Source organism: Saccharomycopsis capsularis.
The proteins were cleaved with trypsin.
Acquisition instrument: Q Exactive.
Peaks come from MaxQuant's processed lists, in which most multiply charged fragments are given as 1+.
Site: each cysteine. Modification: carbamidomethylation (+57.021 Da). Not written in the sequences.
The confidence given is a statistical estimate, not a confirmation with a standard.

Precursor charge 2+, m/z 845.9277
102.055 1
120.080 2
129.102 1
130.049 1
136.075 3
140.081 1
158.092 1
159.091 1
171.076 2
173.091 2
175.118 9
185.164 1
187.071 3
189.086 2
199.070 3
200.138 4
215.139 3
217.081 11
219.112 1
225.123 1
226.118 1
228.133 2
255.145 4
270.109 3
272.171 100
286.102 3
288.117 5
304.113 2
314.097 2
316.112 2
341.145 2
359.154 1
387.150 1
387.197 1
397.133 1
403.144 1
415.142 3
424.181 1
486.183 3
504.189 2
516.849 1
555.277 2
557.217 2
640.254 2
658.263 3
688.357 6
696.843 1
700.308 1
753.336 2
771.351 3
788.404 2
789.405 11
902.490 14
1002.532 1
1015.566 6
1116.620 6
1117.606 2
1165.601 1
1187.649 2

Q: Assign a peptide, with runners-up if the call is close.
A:
1) TDSEAATLLTSTIDPR (confidence 0.99)

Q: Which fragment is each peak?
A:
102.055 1 Imm-E
120.080 2 ?
129.102 1 ?
130.049 1 ?
136.075 3 ?
140.081 1 ?
158.092 1 y1-NH3
159.091 1 ?
171.076 2 ?
173.091 2 internal AT
175.118 9 y1
185.164 1 ?
187.071 3 ?
189.086 2 a2
199.070 3 b2-H2O
200.138 4 ?
215.139 3 internal TL
217.081 11 b2
219.112 1 ?
225.123 1 ?
226.118 1 ?
228.133 2 ?
255.145 4 y2-NH3
270.109 3 internal SEA-H2O
272.171 100 y2
286.102 3 b3-H2O
288.117 5 internal SEA
304.113 2 b3
314.097 2 ?
316.112 2 ?
341.145 2 ?
359.154 1 internal SEAA
387.150 1 ?
387.197 1 y3
397.133 1 ?
403.144 1 internal DSEA
415.142 3 b4-H2O
424.181 1 ?
486.183 3 b5-H2O
504.189 2 b5
516.849 1 ?
555.277 2 ?
557.217 2 b6-H2O
640.254 2 ?
658.263 3 b7-H2O
688.357 6 y6
696.843 1 ?
700.308 1 ?
753.336 2 ?
771.351 3 b8-H2O
788.404 2 ?
789.405 11 y7
902.490 14 y8
1002.532 1 ?
1015.566 6 y9
1116.620 6 y10
1117.606 2 ?
1165.601 1 ?
1187.649 2 y11

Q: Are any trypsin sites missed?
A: Zero missed sites.

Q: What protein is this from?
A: Isocitrate lyase (DASC09_003340, A0AAV5QE71, Saccharomycopsis crataegensis), residues 248 to 263.

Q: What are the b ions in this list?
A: b2, b3 and b5.